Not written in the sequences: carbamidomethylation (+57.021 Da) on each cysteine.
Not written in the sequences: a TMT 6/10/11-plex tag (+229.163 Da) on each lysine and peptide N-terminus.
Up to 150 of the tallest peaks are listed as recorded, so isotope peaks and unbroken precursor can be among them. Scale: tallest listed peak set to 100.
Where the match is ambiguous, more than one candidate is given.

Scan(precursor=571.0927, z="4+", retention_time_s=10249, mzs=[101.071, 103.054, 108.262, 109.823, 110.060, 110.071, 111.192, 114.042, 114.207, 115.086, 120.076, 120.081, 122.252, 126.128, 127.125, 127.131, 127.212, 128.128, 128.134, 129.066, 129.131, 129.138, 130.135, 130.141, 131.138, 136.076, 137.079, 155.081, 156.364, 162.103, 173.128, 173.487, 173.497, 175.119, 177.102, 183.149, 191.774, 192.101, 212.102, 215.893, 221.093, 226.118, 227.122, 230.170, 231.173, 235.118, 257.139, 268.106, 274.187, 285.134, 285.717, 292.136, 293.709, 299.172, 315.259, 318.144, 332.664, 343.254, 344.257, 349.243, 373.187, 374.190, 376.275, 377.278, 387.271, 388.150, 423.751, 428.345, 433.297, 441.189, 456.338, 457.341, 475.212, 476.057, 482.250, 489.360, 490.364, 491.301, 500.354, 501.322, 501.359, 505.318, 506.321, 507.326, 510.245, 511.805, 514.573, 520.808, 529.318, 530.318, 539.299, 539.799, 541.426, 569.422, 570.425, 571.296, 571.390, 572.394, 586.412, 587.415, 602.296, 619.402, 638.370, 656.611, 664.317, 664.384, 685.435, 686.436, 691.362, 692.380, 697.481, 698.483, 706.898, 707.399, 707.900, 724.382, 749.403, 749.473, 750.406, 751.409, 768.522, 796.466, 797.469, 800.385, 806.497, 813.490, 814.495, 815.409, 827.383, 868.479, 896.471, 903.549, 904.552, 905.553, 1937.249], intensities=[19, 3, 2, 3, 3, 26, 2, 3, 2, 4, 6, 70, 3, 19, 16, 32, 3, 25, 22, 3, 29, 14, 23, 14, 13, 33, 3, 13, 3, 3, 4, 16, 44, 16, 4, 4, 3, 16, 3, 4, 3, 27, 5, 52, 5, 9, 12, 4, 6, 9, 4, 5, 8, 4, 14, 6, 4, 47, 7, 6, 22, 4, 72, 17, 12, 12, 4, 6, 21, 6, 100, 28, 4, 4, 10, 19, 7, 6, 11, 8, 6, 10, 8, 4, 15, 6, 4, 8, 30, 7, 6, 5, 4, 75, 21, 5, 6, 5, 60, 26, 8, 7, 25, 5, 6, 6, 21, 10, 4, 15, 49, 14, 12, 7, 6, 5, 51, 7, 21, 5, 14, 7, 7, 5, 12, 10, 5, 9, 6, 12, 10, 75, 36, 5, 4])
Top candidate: LLLQATPQFHPGYPLK (near certain, 99%)
Calculated monoisotopic mass: 2280.3400 Da
Precursor error: +0.7 ppm
Bonds covered: 13 of 15
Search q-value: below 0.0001
Neutral mass: 2280.342 Da
Fragment assignments: b2 (456.338), b3 (569.422), y6 (903.549), y1 (376.275), F immonium (120.081), y3 (586.412), whole tag (230.170), b4 (697.481), b1 (343.254), y6 13C (904.552), Y immonium (136.076), tag reporter (127.131), tag reporter (129.131), b2 13C (457.341), int(PQ) (226.118), H immonium (110.071), y3 13C (587.415), tag reporter (128.128), tag reporter (130.135), int(PQF) (373.187), tag reporter (128.134), b3 13C (570.425), tag reporter (126.128), y2 (489.360), Q immonium (101.071), y1 13C (377.278), tag reporter (127.125), int(PQFH) (510.245), b4 13C (698.483), a1 (315.259), b5 (768.522), tag reporter (130.141), tag reporter (129.138), int(PG) (155.081), tag reporter (131.138), y5 (806.497), int(FH-28) (257.139), y10^2 (706.898), int(HP) (235.118), int(FH) (285.134), y3^2 (293.709), y7^2 (520.808), y10^2 13C (707.399), y4 (749.473), y2 13C (490.364), b1 13C (344.257), int(PQFHPG) (664.317), y10^2 13C2 (707.900), a2 (428.345), int(PGY) (318.144), y6 13C2 (905.553), int(PQ) 13C (227.122), whole tag 13C (231.173), a3 (541.426), int(PQF) 13C (374.190), int(GY) (221.093), Y immonium 13C (137.079)
Likely co-fragmented peptide: LGEYGFQNALIVR [z=3] - y1 (175.119), y2 (274.187), y3 (387.271), y4 (500.354), b3 (529.318), y5 (571.390), y6 (685.435), b4 (692.380), b5 (749.403), y7 (813.490), b6 (896.471)

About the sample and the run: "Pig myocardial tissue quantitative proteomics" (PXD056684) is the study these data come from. The origin of the sample is Sus scrofa domesticus. Experimental condition: strain: Large White; material: myocardial tissue. Proteolysis was carried out with trypsin. Fragmentation: HCD; instrument: Orbitrap Fusion.